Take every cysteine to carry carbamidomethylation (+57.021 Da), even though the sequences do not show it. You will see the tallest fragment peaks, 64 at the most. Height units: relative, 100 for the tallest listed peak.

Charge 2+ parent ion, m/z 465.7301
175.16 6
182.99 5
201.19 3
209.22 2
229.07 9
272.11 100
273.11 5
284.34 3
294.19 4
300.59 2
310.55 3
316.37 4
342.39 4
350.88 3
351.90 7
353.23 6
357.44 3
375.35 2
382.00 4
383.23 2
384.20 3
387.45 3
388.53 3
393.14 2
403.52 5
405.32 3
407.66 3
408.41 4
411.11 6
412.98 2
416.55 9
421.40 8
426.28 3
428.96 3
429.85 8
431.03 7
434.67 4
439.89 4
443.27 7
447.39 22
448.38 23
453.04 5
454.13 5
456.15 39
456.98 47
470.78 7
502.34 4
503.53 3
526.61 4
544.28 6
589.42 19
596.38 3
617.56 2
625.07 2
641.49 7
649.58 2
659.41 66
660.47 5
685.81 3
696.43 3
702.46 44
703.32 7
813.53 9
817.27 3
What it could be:
- LDISDDPR (confidence 0.99)
Modified residues: none; Elemental formula: C38H63N11O16; Precursor mass error: +0.2 ppm; Bonds covered: 6 of 7; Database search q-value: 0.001; Source protein: non-chaperonin molecular chaperone ATPase (M408DRAFT_329262, A0A0C2WRM4); Taxon: Serendipita vermifera; Neutral mass: 929.446 Da
Annotation: y1 175.16 | y2 272.11 | y4 502.34 | y5 589.42 | y6 702.46 | b2 229.07 | b3 342.39 | b5 544.28 | b6 659.41 | a2 201.19 | parent-H2O++ 456.98 | b6 M+1 660.47 | y6 M+1 703.32

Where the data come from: Sample: Serendipita vermifera MAFF 305830. The sample: method: 2D LC-MS/MS, LTQ Orbitrap. Enzymatic digestion was performed using trypsin. The fragment scans are low resolution (about ±0.5 m/z).